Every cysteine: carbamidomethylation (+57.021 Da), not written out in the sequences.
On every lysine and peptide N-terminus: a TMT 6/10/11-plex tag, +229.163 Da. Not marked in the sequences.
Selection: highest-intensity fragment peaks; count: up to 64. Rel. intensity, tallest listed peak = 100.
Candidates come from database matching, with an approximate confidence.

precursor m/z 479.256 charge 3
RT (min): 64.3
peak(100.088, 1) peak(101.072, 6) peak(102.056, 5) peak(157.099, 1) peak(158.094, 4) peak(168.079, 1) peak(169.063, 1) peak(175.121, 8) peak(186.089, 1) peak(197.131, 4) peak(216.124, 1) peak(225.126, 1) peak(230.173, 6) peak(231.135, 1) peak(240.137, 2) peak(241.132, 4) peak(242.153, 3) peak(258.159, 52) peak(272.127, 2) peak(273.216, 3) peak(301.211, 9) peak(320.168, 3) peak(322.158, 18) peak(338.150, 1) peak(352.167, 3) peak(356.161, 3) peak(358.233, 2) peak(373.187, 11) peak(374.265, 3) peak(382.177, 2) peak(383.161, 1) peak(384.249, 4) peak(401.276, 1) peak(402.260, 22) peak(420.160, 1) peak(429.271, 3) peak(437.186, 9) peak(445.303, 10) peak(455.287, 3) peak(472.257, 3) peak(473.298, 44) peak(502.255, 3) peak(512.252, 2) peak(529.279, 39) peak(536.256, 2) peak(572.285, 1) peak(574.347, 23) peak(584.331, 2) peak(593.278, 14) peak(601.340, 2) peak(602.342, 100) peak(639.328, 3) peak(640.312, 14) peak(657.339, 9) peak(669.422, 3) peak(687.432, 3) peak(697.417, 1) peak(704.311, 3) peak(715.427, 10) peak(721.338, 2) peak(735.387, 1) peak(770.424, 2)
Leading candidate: ATAELQGVDM(+15.99)R, 0.99
PTMs: oxidation on M10
Molecular formula: C56[13C]4H103N16[15N]O21S
Monoisotopic mass: 1434.7340 Da
Share of listed intensity explained: 88%
Bond coverage: 10 of 10
Protein match: Translation initiation factor IF-2 (infB, Q24UI6)
Measured neutral mass: 1434.746 Da
Order not fixed by the main ion series: none
What each peak is: Imm-Q 101.072 | Imm-E 102.056 | GV internal 157.099 | y1-17 158.094 | y1 175.121 | QG internal 186.089 | whole tag 230.173 | LQ internal 242.153 | y2-64 258.159 | GVD internal 272.127 | a1 273.216 | b1 301.211 | y2 322.158 | y6-18(2+) 352.167 | y3-64 373.187 | a2 374.265 | b2-18 384.249 | b2 402.260 | y3-17 420.160 | y3 437.186 | a3 445.303 | b3-18 455.287 | y4-64 472.257 | b3 473.298 | y5-64 529.279 | y4 536.256 | a4 574.347 | b4-18 584.331 | y5 593.278 | b4 602.342 | y6-64 657.339 | a5 687.432 | b5-18 697.417 | y6-17 704.311 | b5 715.427 | y6 721.338 | y7-64 770.424

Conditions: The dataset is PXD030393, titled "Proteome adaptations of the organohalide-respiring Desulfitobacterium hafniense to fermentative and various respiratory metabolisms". organism=Desulfitobacterium hafniense DCB-2. Proteins were subjected to digestion with trypsin. These are HCD spectra acquired on Orbitrap Fusion Lumos.